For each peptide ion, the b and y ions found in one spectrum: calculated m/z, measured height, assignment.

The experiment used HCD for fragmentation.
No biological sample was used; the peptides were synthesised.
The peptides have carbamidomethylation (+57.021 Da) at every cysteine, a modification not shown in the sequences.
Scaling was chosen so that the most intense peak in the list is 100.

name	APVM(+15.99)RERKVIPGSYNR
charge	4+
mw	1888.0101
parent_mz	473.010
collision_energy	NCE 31
| MZ | abundance | assignment |
| :-: | :-: | :-: |
| 169.097 | 3 | b2 |
| 175.119 | 11 | y1 |
| 226.616 | 6 | y3^2+ |
| 268.166 | 1 | b3 |
| 270.132 | 4 | y4^2+ |
| 289.162 | 31 | y2 |
| 347.169 | 91 | y6^2+ |
| 361.875 | 1 | b9^3+ |
| 399.569 | 12 | b10^3+ |
| 428.727 | 1 | b7^2+ |
| 431.920 | 15 | b11^3+ |
| 450.927 | 15 | b12^3+ |
| 452.225 | 41 | y3 |
| 479.938 | 9 | b13^3+ |
| 492.279 | 1 | y12^3+ |
| 492.774 | 7 | b8^2+ |
| 539.257 | 54 | y4 |
| 542.308 | 26 | b9^2+ |
| 574.314 | 7 | y14^3+ |
| 596.279 | 100 | y5 |
| 598.850 | 74 | b10^2+ |
| 606.665 | 17 | y15^3+ |
| 675.887 | 11 | b12^2+ |
| 693.331 | 52 | y6 |
| 719.403 | 5 | b13^2+ |

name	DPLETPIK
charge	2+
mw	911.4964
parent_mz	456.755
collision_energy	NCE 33
| MZ | abundance | assignment |
| :-: | :-: | :-: |
| 147.113 | 49 | y1 |
| 213.087 | 47 | b2 |
| 260.197 | 9 | y2 |
| 326.171 | 19 | b3 |
| 350.716 | 2 | y6^2+ |
| 357.250 | 81 | y3 |
| 399.242 | 100 | y7^2+ |
| 455.214 | 8 | b4 |
| 458.297 | 49 | y4 |
| 556.261 | 8 | b5 |
| 587.340 | 61 | y5 |
| 653.314 | 2 | b6 |
| 700.424 | 63 | y6 |
| 766.398 | 1 | b7 |
| 797.477 | 4 | y7 |

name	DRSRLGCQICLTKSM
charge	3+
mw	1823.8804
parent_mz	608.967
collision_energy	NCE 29
| MZ | abundance | assignment |
| :-: | :-: | :-: |
| 150.058 | 30 | y1 |
| 237.090 | 34 | y2 |
| 365.185 | 10 | y3 |
| 466.233 | 4 | y4 |
| 543.777 | 10 | b9^2+ |
| 623.793 | 16 | b10^2+ |
| 680.335 | 38 | b11^2+ |
| 730.858 | 100 | b12^2+ |
| 794.906 | 67 | b13^2+ |

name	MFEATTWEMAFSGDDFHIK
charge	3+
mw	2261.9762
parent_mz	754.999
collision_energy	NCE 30
| MZ | abundance | assignment |
| :-: | :-: | :-: |
| 147.113 | 11 | y1 |
| 260.197 | 11 | y2 |
| 279.116 | 46 | b2 |
| 397.256 | 23 | y3 |
| 408.159 | 25 | b3 |
| 459.719 | 10 | y8^2+ |
| 479.196 | 3 | b4 |
| 533.254 | 11 | y9^2+ |
| 544.324 | 19 | y4 |
| 659.351 | 16 | y5 |
| 681.291 | 3 | b6 |
| 774.378 | 10 | y6 |
| 791.853 | 3 | y13^2+ |
| 831.400 | 56 | y7 |
| 842.377 | 3 | y14^2+ |
| 867.371 | 4 | b7 |
| 892.901 | 3 | y15^2+ |
| 918.432 | 100 | y8 |
| 928.420 | 4 | y16^2+ |
| 992.941 | 3 | y17^2+ |
| 996.413 | 17 | b8 |
| 1065.500 | 79 | y9 |
| 1136.537 | 55 | y10 |
| 1198.491 | 3 | b10 |
| 1267.578 | 37 | y11 |
| 1396.620 | 17 | y12 |
| 1582.699 | 4 | y13 |

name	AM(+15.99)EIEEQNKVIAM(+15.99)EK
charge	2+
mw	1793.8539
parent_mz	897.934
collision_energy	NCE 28
| MZ | abundance | assignment |
| :-: | :-: | :-: |
| 147.113 | 26 | y1 |
| 219.080 | 46 | b2 |
| 276.155 | 26 | y2 |
| 348.122 | 98 | b3 |
| 423.191 | 56 | y3 |
| 461.206 | 44 | b4 |
| 494.228 | 100 | y4 |
| 607.312 | 51 | y5 |
| 706.380 | 32 | y6 |
| 719.292 | 14 | b6 |
| 724.377 | 28 | y12^2+ |
| 788.898 | 37 | y13^2+ |
| 948.518 | 15 | y8 |
| 1076.577 | 27 | y9 |
| 1188.557 | 28 | b10 |
| 1205.620 | 26 | y10 |
| 1301.641 | 39 | b11 |
| 1334.662 | 50 | y11 |
| 1372.678 | 15 | b12 |
| 1447.746 | 10 | y12 |

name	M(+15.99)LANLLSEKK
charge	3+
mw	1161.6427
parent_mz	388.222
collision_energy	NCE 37
| MZ | abundance | assignment |
| :-: | :-: | :-: |
| 147.113 | 53 | y1 |
| 246.145 | 7 | y4^2+ |
| 261.127 | 50 | b2 |
| 275.208 | 81 | y2 |
| 332.164 | 28 | b3 |
| 404.250 | 11 | y3 |
| 446.207 | 27 | b4 |
| 491.282 | 100 | y4 |
| 559.291 | 16 | b5 |
| 604.366 | 27 | y5 |
| 717.451 | 5 | y6 |

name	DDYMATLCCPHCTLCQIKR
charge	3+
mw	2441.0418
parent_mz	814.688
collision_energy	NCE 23
| MZ | abundance | assignment |
| :-: | :-: | :-: |
| 175.119 | 7 | y1 |
| 231.061 | 6 | b2 |
| 394.124 | 44 | b3 |
| 525.165 | 15 | b4 |
| 596.202 | 8 | b5 |
| 656.834 | 13 | y10^2+ |
| 736.850 | 12 | y11^2+ |
| 816.865 | 57 | y12^2+ |
| 873.407 | 34 | y13^2+ |
| 923.931 | 100 | y14^2+ |
| 959.449 | 95 | y15^2+ |
| 1024.970 | 32 | y16^2+ |

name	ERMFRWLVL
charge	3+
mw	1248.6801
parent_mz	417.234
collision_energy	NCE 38
| MZ | abundance | assignment |
| :-: | :-: | :-: |
| 132.102 | 48 | y1 |
| 286.151 | 20 | b2 |
| 360.684 | 100 | b5^2+ |
| 417.191 | 17 | b3 |
| 453.724 | 42 | b6^2+ |
| 510.266 | 17 | b7^2+ |

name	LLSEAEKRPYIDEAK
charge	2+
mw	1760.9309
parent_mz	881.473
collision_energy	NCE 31
| MZ | abundance | assignment |
| :-: | :-: | :-: |
| 147.113 | 47 | y1 |
| 218.150 | 96 | y2 |
| 227.175 | 66 | b2 |
| 314.207 | 18 | b3 |
| 347.193 | 73 | y3 |
| 443.250 | 9 | b4 |
| 462.219 | 46 | y4 |
| 514.287 | 11 | b5 |
| 560.311 | 11 | y9^2+ |
| 575.304 | 14 | y5 |
| 643.330 | 16 | b6 |
| 650.867 | 5 | b11^2+ |
| 660.351 | 33 | y11^2+ |
| 708.380 | 39 | b12^2+ |
| 724.873 | 15 | y12^2+ |
| 738.367 | 6 | y6 |
| 768.389 | 100 | y13^2+ |
| 771.425 | 6 | b7 |
| 772.901 | 56 | b13^2+ |
| 808.420 | 52 | b14^2+ |
| 824.931 | 41 | y14^2+ |
| 835.420 | 55 | y7 |
| 927.526 | 55 | b8 |
| 991.521 | 34 | y8 |
| 1119.616 | 43 | y9 |
| 1187.642 | 9 | b10 |
| 1248.658 | 20 | y10 |
| 1300.726 | 23 | b11 |
| 1319.695 | 36 | y11 |
| 1415.753 | 74 | b12 |
| 1448.738 | 8 | y12 |
| 1535.770 | 45 | y13 |
| 1544.796 | 42 | b13 |
| 1615.833 | 13 | b14 |